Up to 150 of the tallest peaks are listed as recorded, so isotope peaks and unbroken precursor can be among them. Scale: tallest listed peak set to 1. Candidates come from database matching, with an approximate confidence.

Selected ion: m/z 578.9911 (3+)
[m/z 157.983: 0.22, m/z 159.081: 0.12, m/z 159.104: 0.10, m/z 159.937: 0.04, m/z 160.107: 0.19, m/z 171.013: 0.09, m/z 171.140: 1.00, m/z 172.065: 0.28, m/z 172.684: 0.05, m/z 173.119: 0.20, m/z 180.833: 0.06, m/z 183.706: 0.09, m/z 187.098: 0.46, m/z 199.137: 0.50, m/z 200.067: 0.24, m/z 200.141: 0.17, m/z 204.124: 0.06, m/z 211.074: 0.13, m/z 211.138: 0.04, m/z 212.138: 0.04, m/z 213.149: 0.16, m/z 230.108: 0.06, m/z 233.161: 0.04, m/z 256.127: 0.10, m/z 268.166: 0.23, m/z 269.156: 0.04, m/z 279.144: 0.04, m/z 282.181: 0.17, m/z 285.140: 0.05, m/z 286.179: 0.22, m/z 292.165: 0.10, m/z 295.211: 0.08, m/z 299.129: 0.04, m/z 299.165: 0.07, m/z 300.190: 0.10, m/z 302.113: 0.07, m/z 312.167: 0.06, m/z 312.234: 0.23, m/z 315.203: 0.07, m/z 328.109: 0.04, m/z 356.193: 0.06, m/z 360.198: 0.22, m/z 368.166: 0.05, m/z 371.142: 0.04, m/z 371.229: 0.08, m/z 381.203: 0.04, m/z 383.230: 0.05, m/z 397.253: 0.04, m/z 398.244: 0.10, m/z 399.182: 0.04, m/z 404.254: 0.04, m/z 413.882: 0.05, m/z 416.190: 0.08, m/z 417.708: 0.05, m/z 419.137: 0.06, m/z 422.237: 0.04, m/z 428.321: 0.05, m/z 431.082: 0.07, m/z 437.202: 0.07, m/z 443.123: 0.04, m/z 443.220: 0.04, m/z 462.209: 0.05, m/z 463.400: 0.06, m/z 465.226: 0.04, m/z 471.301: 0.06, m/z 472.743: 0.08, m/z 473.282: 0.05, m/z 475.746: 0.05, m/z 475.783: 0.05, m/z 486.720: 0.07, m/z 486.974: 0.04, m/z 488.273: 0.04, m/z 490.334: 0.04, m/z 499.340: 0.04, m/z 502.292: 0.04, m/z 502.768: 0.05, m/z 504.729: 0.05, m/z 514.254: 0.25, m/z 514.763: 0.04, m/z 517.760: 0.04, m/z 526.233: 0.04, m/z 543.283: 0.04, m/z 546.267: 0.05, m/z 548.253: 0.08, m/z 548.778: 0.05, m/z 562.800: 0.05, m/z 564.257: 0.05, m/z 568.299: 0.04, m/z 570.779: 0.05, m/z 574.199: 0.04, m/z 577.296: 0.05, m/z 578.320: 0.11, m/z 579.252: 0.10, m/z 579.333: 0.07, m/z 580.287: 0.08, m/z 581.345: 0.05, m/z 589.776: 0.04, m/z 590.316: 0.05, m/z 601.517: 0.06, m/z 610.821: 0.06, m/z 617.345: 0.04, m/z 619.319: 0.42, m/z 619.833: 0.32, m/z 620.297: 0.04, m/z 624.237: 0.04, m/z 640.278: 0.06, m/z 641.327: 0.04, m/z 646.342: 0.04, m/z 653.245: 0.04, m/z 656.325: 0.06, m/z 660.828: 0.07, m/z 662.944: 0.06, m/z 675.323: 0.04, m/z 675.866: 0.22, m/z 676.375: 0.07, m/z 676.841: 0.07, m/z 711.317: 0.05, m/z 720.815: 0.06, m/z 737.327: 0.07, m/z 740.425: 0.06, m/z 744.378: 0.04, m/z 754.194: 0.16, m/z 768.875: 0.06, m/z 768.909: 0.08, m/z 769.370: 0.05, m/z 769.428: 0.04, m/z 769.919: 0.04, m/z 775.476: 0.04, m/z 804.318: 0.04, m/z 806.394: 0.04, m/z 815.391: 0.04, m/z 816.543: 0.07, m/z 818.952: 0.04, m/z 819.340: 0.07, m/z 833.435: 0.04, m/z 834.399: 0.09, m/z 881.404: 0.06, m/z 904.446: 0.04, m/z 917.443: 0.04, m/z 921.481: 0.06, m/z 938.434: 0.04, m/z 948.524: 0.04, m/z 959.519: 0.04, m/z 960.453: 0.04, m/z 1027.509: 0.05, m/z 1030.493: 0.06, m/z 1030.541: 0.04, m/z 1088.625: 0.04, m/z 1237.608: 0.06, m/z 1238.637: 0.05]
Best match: VVSVLPIGHQDWLSGK
Estimated confidence: fairly high, 90%
Also possible: -
Modified residues: none; Precursor error: +2.9 ppm; Cleavages seen: 7 of 15; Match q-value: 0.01; Precursor neutral mass: 1733.951 Da; Order not shown by the fragments: P6-I7, G8-H9, Q10-W12, L13-K16
Annotated peaks: 404.254 [y4] | 833.435 [y7] | 1027.509 [y9] | 514.254 [y9 2+] | 1237.608 [y11] | 619.319 [y11 2+] | 675.866 [y12 2+] | 768.909 [y14 2+] | 286.179 [b3] | 610.821 [y11-NH3 2+] | 268.166 [b3-H2O]

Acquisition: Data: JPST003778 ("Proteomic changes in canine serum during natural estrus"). Sample conditions: organism: Canis lupus familiaris; material: serum. Enzyme: trypsin.